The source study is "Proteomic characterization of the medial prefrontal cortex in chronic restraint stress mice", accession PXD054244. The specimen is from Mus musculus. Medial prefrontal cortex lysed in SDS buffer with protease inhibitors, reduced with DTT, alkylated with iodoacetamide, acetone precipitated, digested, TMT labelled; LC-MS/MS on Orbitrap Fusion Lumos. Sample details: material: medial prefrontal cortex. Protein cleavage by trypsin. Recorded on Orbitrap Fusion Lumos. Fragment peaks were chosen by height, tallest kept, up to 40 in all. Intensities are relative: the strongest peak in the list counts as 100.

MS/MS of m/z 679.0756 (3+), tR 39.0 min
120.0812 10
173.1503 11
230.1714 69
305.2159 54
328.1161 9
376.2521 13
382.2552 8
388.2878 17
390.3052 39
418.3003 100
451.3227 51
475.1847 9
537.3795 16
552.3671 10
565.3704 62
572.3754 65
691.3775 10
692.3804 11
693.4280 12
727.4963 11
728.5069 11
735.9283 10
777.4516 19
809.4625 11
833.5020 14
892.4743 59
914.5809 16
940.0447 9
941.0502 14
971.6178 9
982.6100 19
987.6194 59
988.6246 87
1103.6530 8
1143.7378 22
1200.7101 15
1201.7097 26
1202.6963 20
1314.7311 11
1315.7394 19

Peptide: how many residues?
9 residues.

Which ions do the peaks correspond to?
m/z 451.3227: y1 +K[TMTpro]
m/z 1143.7378: y4 +PYK[TMTpro]
m/z 572.3754: y4^2
m/z 735.9283: y7^2 +PDD
m/z 809.4625: y8^2 +F
m/z 418.3003: b1 +[TMTpro]-L
m/z 565.3704: b2 +F
m/z 777.4516: b4 +PD
m/z 892.4743: b5 +D
m/z 390.3052: a1
m/z 537.3795: a2
m/z 328.1161: PDD internal
m/z 475.1847: FPDD internal
m/z 693.4280: PYK[TMTpro] internal
m/z 120.0812: Imm-F
m/z 305.2159: cleaved tag

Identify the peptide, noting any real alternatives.
[TMTpro]-LFPDDPYK[TMTpro]K[TMTpro], 0.99

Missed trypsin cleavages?
1: after K8.